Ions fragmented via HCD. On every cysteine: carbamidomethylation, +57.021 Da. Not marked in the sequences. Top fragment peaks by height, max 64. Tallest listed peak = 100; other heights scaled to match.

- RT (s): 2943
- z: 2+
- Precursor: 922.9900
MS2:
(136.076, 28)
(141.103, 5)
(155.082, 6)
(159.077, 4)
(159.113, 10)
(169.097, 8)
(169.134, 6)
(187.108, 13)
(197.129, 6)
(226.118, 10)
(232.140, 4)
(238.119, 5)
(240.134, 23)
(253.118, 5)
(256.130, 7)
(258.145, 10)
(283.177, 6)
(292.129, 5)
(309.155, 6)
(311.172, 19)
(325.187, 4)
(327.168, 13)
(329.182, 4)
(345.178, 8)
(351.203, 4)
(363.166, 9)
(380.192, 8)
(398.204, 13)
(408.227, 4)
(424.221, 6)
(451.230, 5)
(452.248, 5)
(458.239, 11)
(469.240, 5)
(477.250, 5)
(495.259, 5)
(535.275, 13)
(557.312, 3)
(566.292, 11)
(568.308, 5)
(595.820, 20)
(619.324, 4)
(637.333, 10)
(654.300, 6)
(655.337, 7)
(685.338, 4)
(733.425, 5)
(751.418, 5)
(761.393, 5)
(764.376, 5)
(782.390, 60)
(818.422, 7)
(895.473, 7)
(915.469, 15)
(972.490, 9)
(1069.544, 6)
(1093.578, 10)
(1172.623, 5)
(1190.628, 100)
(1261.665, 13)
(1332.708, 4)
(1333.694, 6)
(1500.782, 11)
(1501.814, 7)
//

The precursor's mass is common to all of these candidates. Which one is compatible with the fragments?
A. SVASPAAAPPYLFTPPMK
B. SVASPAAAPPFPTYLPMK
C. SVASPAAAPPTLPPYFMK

Best fit: C

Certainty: 99%
Interpreted peaks: 136.076 immonium Y; 159.077 internal AS; 159.113 a(2); 169.097 b(2)-H2O; 187.108 b(2); 238.119 internal ASP-H2O; 240.134 b(3)-H2O; 256.130 internal ASP; 258.145 b(3); 311.172 internal PAAA; 327.168 b(4)-H2O; 345.178 b(4); 408.227 internal PAAAP; 424.221 b(5)-H2O; 495.259 b(6)-H2O; 566.292 b(7)-H2O; 595.820 y(10)++; 637.333 b(8)-H2O; 655.337 b(8); 685.338 y(5); 782.390 y(6); 895.473 y(7); 1093.578 y(9); 1172.623 y(10)-H2O; 1190.628 y(10); 1261.665 y(11); 1332.708 y(12); 1500.782 y(14)